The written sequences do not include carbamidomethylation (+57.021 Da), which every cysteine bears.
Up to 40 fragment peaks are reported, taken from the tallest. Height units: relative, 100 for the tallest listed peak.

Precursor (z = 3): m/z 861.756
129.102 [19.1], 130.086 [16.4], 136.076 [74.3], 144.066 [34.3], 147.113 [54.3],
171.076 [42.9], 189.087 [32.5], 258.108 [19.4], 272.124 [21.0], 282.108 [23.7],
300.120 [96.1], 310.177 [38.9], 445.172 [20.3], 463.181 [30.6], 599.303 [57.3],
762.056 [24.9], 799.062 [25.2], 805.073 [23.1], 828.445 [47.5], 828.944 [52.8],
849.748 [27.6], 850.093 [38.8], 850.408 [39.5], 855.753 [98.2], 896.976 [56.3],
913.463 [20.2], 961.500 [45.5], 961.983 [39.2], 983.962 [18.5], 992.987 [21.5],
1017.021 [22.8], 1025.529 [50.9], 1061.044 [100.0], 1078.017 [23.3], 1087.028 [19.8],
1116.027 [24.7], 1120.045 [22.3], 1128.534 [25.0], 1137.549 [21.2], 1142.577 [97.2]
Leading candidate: (ac)-EQYAQEHGLNFQRLLDTSTYK
Confidence: 0.99
Other possibilities: n/a
Theoretical neutral mass: 2582.2401 Da | Explained intensity: 83% | Backbone bonds with an ion: 10 of 20 | Protein match: Phosphomevalonate kinase (PMVK, Q15126) | Location: 49-69 | Protein's organism: Homo sapiens | Measured neutral mass: 2582.246 Da
Identified fragments:
129.102 [19.1] y1-H2O, 130.086 [16.4] y1-NH3, 136.076 [74.3] Y immonium, 144.066 [34.3] a1, 147.113 [54.3] y1,
171.076 [42.9] internal TS-H2O, 189.087 [32.5] internal TS, 258.108 [19.4] internal QE, 272.124 [21.0] a2, 282.108 [23.7] b2-H2O,
300.120 [96.1] b2, 310.177 [38.9] y2, 445.172 [20.3] b3-H2O, 463.181 [30.6] b3, 599.303 [57.3] y5,
762.056 [24.9] y19+++, 799.062 [25.2] n/a, 805.073 [23.1] n/a, 828.445 [47.5] y14++, 828.944 [52.8] y14++ M+1,
849.748 [27.6] n/a, 850.093 [38.8] n/a, 850.408 [39.5] n/a, 855.753 [98.2] p-H2O+++, 896.976 [56.3] y15++,
913.463 [20.2] n/a, 961.500 [45.5] y16++, 961.983 [39.2] n/a, 983.962 [18.5] b16-H2O++, 992.987 [21.5] b16++,
1017.021 [22.8] y17-NH3++, 1025.529 [50.9] y17++, 1061.044 [100.0] y18++, 1078.017 [23.3] b18-H2O++, 1087.028 [19.8] b18++,
1116.027 [24.7] n/a, 1120.045 [22.3] n/a, 1128.534 [25.0] b19-H2O++, 1137.549 [21.2] b19++, 1142.577 [97.2] y19++

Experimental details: The biological material was derived from Homo sapiens. The proteins were cleaved with trypsin. Fragmentation mode: HCD.